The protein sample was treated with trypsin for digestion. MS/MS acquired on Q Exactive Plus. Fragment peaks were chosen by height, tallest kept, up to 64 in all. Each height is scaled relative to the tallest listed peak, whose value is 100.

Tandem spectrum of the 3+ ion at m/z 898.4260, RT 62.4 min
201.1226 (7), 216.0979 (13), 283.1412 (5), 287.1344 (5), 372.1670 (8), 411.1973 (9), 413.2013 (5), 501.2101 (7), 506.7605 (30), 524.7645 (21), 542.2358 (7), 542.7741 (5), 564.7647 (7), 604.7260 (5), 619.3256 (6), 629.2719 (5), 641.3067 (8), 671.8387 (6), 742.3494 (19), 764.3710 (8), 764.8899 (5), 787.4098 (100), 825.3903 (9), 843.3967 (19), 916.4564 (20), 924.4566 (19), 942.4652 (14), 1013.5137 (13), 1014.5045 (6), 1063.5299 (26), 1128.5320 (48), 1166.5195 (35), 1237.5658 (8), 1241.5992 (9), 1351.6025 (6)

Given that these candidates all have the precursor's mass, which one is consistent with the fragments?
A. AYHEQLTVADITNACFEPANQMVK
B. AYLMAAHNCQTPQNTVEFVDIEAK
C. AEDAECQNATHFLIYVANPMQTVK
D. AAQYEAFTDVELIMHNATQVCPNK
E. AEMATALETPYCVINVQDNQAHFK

A, sequence AYHEQLTVADITNACFEPANQMVK. Number of matched b and y ions: 19 for A, 0 for B, 0 for C, 0 for D and 0 for E.

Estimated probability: 99%
Peak assignments:
mz,ion
619.3256,y5
787.4098,y7 +PA
916.4564,y8 +E
1063.5299,y9 +F
1166.5195,y10 +C
1237.5658,y11 +A
1351.6025,y12 +N
372.1670,b3 +AYH
501.2101,b4 +E
629.2719,b5 +Q
742.3494,b6 +L
843.3967,b7 +T
942.4652,b8 +V
1013.5137,b9 +A
1128.5320,b10 +D
564.7647,b10^2
1241.5992,b11 +I
671.8387,b12^2 +T
764.3710,b14^2 +NA
825.3903,b7-H2O
413.2013,b7-H2O^2
924.4566,b8-H2O
201.1226,int TV
216.0979,int TN
283.1412,int PAN
287.1344,int TNA
411.1973,int PANQ
542.2358,int PANQM
641.3067,int PANQMV